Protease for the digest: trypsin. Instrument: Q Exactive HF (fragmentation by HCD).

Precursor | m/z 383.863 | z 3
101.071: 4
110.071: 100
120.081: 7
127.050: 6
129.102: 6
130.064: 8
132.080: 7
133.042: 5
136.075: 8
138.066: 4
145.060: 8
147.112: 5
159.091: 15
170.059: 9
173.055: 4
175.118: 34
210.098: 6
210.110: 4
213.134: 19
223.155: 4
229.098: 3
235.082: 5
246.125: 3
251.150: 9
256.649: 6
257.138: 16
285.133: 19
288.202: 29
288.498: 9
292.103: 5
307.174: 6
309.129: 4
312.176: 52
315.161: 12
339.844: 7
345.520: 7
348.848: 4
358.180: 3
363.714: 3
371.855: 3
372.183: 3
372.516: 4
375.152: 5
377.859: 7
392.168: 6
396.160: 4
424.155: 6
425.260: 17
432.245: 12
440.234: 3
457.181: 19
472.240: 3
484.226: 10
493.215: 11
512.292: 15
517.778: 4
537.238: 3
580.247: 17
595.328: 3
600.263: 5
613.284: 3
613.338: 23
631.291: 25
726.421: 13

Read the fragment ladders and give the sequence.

For the precursor at m/z 383.863 in charge state 3+, the neutral mass is 1148.567 Da.

y ions, from the C-terminus, starting at water plus a proton (19.018):
y1 175.118: +156.100 = R
y2 288.202: +113.084 = L/I
y3 425.260: +137.058 = H
y4 512.292: +87.032 = S
y5 613.338: +101.046 = T
y6 726.421: +113.083 = L/I
MH+ exceeds the last y ion by 423.15, corresponding to a gap that this step does not resolve

Starting from a proton (1.007), the b series reads from the N-terminus:
b2 173.055: +172.048 = maybe D + G; order not shown
b4 424.155: +251.100 = maybe H + N; order not shown
b5 537.238: +113.083 = L/I

Reading, N- to C-terminus: <172.048><251.100>LTSHLR (unresolved stretches are given as masses). Each L may be isoleucine.

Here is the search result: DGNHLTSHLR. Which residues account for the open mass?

DG weighs 172.048, for the gap of 172.048.
NH weighs 251.102, for the gap of 251.100.
The peptide's calculated mass is 1148.569 Da.

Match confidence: confident
Explained peaks: 110.071 = immonium H, 145.060 = a2, 173.055 = b2, 175.118 = y1, 213.134 = y3^2, 223.155 = internal HL-CO, 251.150 = internal HL, 256.649 = y4^2, 288.202 = y2, 288.498 = y7^3, 307.174 = y5^2, 309.129 = internal GNH, 345.520 = y9^3, 363.714 = y6^2, 377.859 = parent-H2O^3, 396.160 = a4, 424.155 = b4, 425.260 = y3, 432.245 = y7^2, 512.292 = y4, 517.778 = y9^2, 537.238 = b5, 595.328 = y5-H2O, 613.338 = y5, 726.421 = y6